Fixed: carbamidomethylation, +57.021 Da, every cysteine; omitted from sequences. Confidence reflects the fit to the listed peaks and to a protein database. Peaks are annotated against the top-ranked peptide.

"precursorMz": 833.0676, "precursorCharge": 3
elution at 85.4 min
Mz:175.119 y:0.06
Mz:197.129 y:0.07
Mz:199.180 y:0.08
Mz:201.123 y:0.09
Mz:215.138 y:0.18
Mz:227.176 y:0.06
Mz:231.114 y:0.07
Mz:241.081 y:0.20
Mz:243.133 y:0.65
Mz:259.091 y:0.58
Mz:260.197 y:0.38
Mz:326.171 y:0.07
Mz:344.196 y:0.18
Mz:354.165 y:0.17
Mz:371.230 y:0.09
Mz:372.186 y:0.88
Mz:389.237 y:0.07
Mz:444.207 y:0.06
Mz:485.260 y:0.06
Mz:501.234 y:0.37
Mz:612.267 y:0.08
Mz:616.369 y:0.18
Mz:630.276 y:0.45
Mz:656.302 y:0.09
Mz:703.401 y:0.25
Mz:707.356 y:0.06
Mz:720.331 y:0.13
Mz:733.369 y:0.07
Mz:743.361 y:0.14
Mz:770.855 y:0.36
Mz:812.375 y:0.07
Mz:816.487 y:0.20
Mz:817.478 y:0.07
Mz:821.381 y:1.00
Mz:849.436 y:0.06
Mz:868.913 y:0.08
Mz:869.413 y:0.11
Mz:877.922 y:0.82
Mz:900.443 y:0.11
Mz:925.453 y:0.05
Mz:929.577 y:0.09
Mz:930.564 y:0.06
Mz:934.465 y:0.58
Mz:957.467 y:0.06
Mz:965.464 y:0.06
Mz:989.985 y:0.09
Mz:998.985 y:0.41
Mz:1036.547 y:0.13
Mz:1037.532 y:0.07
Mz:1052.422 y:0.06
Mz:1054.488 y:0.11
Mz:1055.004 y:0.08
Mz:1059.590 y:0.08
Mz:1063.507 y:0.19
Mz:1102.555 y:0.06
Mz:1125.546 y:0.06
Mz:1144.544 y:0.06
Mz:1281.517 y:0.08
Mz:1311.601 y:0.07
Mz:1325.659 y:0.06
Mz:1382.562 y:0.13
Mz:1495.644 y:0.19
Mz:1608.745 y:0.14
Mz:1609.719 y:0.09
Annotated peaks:
260.197 → y(2)
389.237 → y(3)
733.369 → y(6)
1036.547 → y(8)
1311.601 → y(10)
656.302 → y(10) 2+
720.331 → y(11) 2+
770.855 → y(12) 2+
821.381 → y(13) 2+
877.922 → y(14) 2+
934.465 → y(15) 2+
998.985 → y(16) 2+
1063.507 → y(17) 2+
501.234 → b(4)
630.276 → b(5)
743.361 → b(6)
371.230 → y(3)-H2O
812.375 → y(13)-H2O 2+
868.913 → y(14)-H2O 2+
869.413 → y(14)-NH3 2+
925.453 → y(15)-H2O 2+
989.985 → y(16)-H2O 2+
612.267 → b(5)-H2O
231.114 → a(2)
344.196 → a(3)
197.129 → int. LT-H2O
199.180 → int. LL-CO
215.138 → int. LT
227.176 → int. LL
241.081 → int. EE-H2O
243.133 → int. LE
259.091 → int. EE
485.260 → int. LEEL
Potential peptides:
1. (pyro)-QFLEELLTTQCDRFSQEEIK (confidence 0.99)
Formula: C109H169N27O38S; Calculated mass: 2496.1843 Da; Bonds covered: 12 of 19; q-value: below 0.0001

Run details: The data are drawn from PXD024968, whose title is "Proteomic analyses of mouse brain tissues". Species of origin: Mus musculus. The protease used was trypsin. Spectra from Q Exactive HF, fragmentation method HCD.